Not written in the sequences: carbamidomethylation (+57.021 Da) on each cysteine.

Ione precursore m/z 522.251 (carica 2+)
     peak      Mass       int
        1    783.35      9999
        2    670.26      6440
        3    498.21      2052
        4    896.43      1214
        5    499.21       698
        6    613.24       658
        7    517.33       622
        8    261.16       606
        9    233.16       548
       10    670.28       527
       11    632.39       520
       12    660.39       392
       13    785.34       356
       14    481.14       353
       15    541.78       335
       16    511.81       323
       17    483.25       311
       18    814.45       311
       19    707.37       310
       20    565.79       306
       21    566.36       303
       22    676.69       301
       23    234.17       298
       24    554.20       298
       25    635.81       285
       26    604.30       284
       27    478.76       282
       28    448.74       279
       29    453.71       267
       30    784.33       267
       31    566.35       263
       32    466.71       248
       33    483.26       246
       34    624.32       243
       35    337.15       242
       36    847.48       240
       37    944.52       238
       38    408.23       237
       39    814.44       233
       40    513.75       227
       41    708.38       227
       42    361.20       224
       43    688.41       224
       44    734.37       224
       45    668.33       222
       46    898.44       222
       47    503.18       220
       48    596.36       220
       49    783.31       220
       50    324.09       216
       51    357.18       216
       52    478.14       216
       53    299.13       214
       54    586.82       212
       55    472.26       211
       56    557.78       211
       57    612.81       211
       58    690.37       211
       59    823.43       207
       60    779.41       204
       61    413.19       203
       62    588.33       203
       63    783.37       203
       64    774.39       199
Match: FLLGDYCR [99%]
Modified residues: only the fixed ones; Formula: C47H70N12O13S; Monoisotopic mass: 1042.4906 Da; Intensity explained: 58%; Cleavages seen: 5 of 7; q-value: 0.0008; Protein's organism: Candidatus Lokiarchaeum; Measured neutral mass: 1042.487 Da; Order not shown by the fragments: Y6-R8
Interpreted peaks: {"498.21": "y3", "613.24": "y4", "670.26": "y5", "783.35": "y6", "896.43": "y7", "261.16": "b2", "233.16": "a2"}

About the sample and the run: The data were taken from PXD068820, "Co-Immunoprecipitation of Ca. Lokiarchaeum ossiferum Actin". Biological source: Candidatus Lokiarchaeum ossiferum. Recorded for this sample: material: formaldehyde-crosslinked cell lysate; treatment: IgG beads (control); extract: immunoprecipitation, on-bead digest. For digestion, trypsin was used. Source instrument: timsTOF HT.